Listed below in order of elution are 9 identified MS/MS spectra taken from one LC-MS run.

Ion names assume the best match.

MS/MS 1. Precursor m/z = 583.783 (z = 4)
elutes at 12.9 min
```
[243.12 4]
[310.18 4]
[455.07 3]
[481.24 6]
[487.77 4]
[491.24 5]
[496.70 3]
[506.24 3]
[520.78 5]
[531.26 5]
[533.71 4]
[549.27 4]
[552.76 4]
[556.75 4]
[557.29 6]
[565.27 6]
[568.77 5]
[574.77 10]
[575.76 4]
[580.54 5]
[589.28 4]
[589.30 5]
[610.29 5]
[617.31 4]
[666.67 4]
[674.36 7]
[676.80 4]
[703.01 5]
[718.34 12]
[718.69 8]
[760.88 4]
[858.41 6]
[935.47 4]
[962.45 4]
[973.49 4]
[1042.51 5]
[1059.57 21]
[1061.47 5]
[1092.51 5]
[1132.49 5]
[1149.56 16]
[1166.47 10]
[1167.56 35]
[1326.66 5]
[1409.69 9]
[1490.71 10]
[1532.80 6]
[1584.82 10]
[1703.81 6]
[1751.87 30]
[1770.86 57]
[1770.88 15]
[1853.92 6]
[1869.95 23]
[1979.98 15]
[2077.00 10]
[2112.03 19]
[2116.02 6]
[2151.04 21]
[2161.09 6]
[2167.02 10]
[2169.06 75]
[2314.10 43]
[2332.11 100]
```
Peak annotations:
m/z 310.18: y2+ +YK
m/z 617.31: y11++
m/z 1584.82: y14+ +HTL
m/z 1770.86: y16+ +GE
m/z 1869.95: y17+ +V
m/z 935.47: y17++
m/z 666.67: y18+++ +Q
m/z 2112.03: y19+ +N
m/z 2169.06: y20+ +G
m/z 962.45: y8-H2O+
m/z 531.26: y9-H2O++
m/z 1979.98: y18-H2O+
m/z 2151.04: y20-H2O+
First choice: YGNQVGEHTLGPVHTHSAHYK (good, 90%)
Share of listed intensity explained: 32%
Residues the ladder does not order: G6-E7, H8-L10, G11-H19, Y20-K21

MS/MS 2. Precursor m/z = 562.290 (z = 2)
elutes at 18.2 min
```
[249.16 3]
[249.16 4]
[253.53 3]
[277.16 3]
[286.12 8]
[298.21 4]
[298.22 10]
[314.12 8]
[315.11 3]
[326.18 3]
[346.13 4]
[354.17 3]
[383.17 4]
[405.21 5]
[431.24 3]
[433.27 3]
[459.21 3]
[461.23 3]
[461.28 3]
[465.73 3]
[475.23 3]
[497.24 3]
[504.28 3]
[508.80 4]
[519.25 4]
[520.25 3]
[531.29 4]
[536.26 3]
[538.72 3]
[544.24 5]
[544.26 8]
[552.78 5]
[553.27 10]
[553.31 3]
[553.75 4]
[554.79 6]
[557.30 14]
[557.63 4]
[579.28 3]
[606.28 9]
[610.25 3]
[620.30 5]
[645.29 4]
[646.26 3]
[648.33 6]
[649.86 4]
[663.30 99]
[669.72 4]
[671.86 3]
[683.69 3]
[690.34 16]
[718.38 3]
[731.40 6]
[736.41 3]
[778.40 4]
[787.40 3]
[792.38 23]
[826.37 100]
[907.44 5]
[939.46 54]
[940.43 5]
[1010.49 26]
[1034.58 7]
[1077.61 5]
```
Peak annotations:
m/z 405.21: y4+
m/z 519.25: y5+ +N
m/z 606.28: y6+ +S
m/z 663.30: y7+ +G
m/z 826.37: y8+ +Y
m/z 939.46: y9+ +L
m/z 1010.49: y10+ +A
m/z 298.21: b3+ +IAL
m/z 461.28: b4+ +Y
m/z 645.29: y7-H2O+
m/z 461.23: y9-H2O++
m/z 497.24: y10-NH3++
First choice: IALYGSNGNSK (firm, 99%)
Share of listed intensity explained: 55%
Protein's organism: Bos taurus
Residues the ladder does not order: G8-K11

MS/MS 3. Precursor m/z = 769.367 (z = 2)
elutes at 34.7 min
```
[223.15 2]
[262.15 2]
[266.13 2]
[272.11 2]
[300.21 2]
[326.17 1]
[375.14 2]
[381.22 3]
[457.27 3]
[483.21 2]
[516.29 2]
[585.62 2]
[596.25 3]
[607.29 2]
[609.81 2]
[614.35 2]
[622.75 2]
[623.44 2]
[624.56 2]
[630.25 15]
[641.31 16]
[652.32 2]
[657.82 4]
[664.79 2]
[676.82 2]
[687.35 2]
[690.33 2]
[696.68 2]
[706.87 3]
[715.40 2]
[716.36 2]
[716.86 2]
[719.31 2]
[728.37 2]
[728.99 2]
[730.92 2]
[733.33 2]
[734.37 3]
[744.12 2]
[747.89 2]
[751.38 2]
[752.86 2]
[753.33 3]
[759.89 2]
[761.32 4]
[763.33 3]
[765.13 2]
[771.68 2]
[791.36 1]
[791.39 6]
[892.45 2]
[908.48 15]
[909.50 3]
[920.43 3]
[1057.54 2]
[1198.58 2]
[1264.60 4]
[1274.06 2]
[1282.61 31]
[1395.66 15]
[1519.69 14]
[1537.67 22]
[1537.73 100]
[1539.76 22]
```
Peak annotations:
m/z 262.15: y2+ +SR
m/z 908.48: y8+
m/z 641.31: y11++ +PEM[+15.9949]
m/z 1395.66: y12+ +N
m/z 630.25: b6+
m/z 1537.73: precursor+
First choice: AANPEM[+15.9949]PTSFTLSR (good, 90%)
Share of listed intensity explained: 44%
Protein's organism: Bos taurus
Residues the ladder does not order: P4-M6, P7-L12, S13-R14

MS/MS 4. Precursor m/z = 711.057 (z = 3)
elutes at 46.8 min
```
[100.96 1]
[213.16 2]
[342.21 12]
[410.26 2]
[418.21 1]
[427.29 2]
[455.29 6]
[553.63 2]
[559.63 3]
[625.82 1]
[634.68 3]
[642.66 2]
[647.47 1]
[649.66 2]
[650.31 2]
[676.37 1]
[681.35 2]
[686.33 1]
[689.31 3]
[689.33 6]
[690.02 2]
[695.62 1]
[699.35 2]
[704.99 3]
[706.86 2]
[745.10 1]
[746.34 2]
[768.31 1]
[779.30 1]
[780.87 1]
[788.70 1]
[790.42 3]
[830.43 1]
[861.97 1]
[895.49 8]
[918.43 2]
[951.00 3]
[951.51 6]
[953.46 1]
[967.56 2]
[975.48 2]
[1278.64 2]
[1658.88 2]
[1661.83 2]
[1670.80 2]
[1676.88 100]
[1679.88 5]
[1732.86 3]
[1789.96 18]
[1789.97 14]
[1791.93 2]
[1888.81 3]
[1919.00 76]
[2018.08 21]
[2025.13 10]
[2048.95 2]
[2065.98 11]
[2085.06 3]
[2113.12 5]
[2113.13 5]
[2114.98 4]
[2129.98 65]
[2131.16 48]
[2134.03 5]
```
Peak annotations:
m/z 790.42: y13++
m/z 1676.88: y14+ +P
m/z 1789.96: y15+ +I
m/z 895.49: y15++
m/z 1919.00: y16+ +E
m/z 2018.08: y17+ +V
m/z 213.16: b2+ +IV
m/z 342.21: b3+ +E
m/z 455.29: b4+ +I
m/z 1658.88: y14-H2O+
m/z 830.43: y14-NH3++
m/z 951.00: y16-H2O++
m/z 427.29: a4+
m/z 2131.16: precursor+
First choice: IVEIPFNSTNKYQLSIHK (good, 90%)
Share of listed intensity explained: 59%
Protein's organism: Bos taurus
Residues the ladder does not order: F6-K18

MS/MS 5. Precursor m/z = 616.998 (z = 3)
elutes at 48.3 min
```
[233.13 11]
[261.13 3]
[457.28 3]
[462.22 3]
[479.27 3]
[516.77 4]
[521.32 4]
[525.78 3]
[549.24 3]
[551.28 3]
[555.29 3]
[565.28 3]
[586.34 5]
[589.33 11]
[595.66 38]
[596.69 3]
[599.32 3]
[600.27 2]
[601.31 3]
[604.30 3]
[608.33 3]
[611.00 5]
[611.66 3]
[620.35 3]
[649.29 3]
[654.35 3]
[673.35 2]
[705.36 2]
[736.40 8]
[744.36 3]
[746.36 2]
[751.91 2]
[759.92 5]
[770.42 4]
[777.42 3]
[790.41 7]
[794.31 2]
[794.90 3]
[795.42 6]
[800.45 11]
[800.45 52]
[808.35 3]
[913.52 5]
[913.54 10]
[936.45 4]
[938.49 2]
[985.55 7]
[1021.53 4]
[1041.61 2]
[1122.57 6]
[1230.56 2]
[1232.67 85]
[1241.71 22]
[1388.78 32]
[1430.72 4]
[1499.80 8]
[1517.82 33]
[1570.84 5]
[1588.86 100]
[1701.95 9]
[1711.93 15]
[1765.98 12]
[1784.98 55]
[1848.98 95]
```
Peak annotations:
m/z 800.45: y7+
m/z 913.54: y8+ +L
m/z 457.28: y8++
m/z 1041.61: y9+ +K
m/z 521.32: y9++
m/z 1241.71: y11+ +AE
m/z 1388.78: y12+ +F
m/z 1517.82: y13+ +E
m/z 1588.86: y14+ +A
m/z 1701.95: y15+ +I
m/z 261.13: b2+ +M[+15.9949]I
m/z 808.35: b7+
m/z 936.45: b8+ +K
m/z 1499.80: y13-H2O+
m/z 1570.84: y14-H2O+
m/z 565.28: b10-NH3++
m/z 233.13: a2+
m/z 595.66: precursor-CH4SO+++
m/z 611.00: precursor-H2O+++
m/z 1848.98: precursor+
First choice: M[+15.9949]IAEFAEKLPNTELVK (firm, 99%)
Share of listed intensity explained: 58%
Protein's organism: Bos taurus
Residues the ladder does not order: A6-E7, P10-K16

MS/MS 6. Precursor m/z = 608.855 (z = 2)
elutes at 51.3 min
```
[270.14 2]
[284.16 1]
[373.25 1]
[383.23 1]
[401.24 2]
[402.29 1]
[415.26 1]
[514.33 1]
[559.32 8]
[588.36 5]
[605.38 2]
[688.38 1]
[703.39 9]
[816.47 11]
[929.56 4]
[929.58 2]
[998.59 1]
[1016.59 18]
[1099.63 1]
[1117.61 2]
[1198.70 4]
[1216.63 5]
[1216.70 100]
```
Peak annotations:
m/z 402.29: y3+ +VRK
m/z 588.36: y4+ +W
m/z 703.39: y5+ +D
m/z 816.47: y6+ +L
m/z 929.56: y7+ +I
m/z 1016.59: y8+ +S
m/z 559.32: y9++ +T
m/z 401.24: b4+
m/z 514.33: b5+ +L
m/z 998.59: y8-H2O+
m/z 1099.63: y9-H2O+
m/z 270.14: b3-H2O+
m/z 383.23: b4-H2O+
m/z 1216.70: precursor+
First choice: VTSILDWVRK (firm, 99%)
Share of listed intensity explained: 89%
Protein's organism: Bos taurus
Residues the ladder does not order: V8-K10

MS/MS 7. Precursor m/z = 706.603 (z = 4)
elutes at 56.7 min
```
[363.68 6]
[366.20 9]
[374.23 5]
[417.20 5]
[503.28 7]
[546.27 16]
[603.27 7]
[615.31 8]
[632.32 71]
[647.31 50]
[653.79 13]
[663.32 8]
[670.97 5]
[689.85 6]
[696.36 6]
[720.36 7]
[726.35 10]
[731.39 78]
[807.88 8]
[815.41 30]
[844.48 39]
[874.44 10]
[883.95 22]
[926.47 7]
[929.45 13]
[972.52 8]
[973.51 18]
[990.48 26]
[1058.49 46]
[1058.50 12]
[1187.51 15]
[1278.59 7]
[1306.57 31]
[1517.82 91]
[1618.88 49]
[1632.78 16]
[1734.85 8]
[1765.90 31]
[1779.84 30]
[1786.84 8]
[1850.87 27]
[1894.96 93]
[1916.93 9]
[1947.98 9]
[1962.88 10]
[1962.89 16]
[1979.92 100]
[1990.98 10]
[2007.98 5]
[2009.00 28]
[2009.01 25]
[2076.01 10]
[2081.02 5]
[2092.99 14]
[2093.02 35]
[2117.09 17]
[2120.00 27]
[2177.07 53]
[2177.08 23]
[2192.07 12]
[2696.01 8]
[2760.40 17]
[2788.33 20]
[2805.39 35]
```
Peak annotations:
m/z 374.23: y3+ +NLK
m/z 503.28: y4+ +E
m/z 632.32: y5+ +E
m/z 731.39: y6+ +V
m/z 366.20: y6++
m/z 844.48: y7+ +I
m/z 973.51: y8+ +E
m/z 1517.82: y13+
m/z 1618.88: y14+ +T
m/z 1765.90: y15+ +M[+15.9949]
m/z 1894.96: y16+ +E
m/z 2009.00: y17+ +N
m/z 2177.08: y19+ +PA
m/z 546.27: b4+
m/z 647.31: b5+ +T
m/z 815.41: b7+ +PA
m/z 929.45: b8+ +N
m/z 1058.49: b9+ +E
m/z 603.27: b10++ +M[+15.9949]
m/z 1306.57: b11+ +T
m/z 653.79: b11++
m/z 1632.78: b14+ +PTK
m/z 1779.84: b15+ +F
m/z 1850.87: b16+ +A
m/z 1979.92: b17+ +E
m/z 2092.99: b18+ +I
m/z 2192.07: b19+ +V
m/z 615.31: y5-NH3+
m/z 874.44: y15-H2O++
m/z 1990.98: y17-H2O+
m/z 726.35: b6-H2O+
m/z 363.68: b6-H2O++
m/z 1187.51: b10-H2O+
m/z 807.88: b14-H2O++
m/z 1962.89: b17-NH3+
m/z 2076.01: b18-NH3+
m/z 1278.59: a11+
First choice: RLM[+15.9949]ETPANEM[+15.9949]TPTKFAEIVEENLK (firm, 99%)
Share of listed intensity explained: 72%
Protein's organism: Bos taurus
Residues the ladder does not order: R1-E4, P6-A7, P12-K14, N22-K24

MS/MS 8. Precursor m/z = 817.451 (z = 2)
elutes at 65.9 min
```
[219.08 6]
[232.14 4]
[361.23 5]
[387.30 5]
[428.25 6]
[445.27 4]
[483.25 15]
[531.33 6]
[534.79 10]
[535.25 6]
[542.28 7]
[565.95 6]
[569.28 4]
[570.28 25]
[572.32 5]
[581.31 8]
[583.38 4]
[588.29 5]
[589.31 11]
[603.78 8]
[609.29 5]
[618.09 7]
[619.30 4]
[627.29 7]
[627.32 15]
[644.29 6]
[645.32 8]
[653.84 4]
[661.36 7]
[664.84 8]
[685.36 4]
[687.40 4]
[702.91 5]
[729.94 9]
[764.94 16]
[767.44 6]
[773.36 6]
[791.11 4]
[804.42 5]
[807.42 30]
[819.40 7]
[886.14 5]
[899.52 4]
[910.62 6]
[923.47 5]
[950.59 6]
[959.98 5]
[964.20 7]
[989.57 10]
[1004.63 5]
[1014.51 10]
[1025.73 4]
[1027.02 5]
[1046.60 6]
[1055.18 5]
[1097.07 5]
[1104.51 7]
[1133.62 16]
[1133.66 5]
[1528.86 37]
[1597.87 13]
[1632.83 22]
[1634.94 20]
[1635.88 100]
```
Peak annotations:
m/z 232.14: y2+ +GR
m/z 531.33: y5+ +SVL
m/z 989.57: y9+
m/z 1046.60: y10+ +G
m/z 1133.62: y11+ +S
m/z 588.29: b6+
m/z 645.32: b7+ +G
m/z 483.25: b5-H2O+
m/z 570.28: b6-H2O+
m/z 627.32: b7-H2O+
First choice: TQASLSGPFLTSVLGR (good, 90%)
Share of listed intensity explained: 18%
Protein's organism: Bos taurus
Residues the ladder does not order: T1-L5, P8-T11, S12-L14, G15-R16

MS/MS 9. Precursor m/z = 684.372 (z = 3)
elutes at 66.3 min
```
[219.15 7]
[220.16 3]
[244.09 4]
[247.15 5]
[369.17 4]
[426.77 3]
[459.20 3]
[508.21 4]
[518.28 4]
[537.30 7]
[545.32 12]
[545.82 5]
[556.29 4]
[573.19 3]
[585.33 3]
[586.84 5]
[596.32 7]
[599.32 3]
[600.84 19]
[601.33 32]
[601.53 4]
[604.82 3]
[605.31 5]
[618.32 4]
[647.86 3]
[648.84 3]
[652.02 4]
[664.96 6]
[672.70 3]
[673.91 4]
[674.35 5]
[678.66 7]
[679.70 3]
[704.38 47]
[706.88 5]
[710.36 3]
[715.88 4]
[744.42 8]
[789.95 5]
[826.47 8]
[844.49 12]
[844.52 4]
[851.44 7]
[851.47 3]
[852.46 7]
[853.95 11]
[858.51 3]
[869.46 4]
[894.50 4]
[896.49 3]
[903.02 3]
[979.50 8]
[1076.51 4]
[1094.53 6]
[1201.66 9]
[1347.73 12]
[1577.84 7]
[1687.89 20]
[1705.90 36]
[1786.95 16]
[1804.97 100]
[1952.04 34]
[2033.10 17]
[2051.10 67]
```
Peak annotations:
m/z 704.38: y6+
m/z 851.44: y7+ +F
m/z 979.50: y8+ +Q
m/z 1094.53: y9+ +D
m/z 1705.90: y14+
m/z 1804.97: y15+ +V
m/z 1952.04: y16+ +F
m/z 844.49: b7+
m/z 600.84: b10++ +LDQ
m/z 1347.73: b11+ +F
m/z 1577.84: b13+ +TE
m/z 853.95: b14++ +E
m/z 585.33: y5-H2O+
m/z 1076.51: y9-H2O+
m/z 1687.89: y14-H2O+
m/z 1786.95: y15-H2O+
m/z 715.88: b12-H2O++
m/z 219.15: a2+
m/z 2051.10: precursor+
m/z 244.09: int(DQ)
First choice: VFVQKEILDQFTEEVVK (firm, 99%)
Share of listed intensity explained: 63%
Protein's organism: Bos taurus
Residues the ladder does not order: Q4-I7, T12-E13, V15-K17

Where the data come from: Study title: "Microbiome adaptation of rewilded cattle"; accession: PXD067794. The sample originates from Bos taurus. Conditions of this sample: material: feces; setting: rewilded free-ranging herd, forest and coastal foraging; extract: microbial cell protein, in-gel tryptic digest. Enzyme: trypsin. Tandem mass spectra were obtained on timsTOF Pro.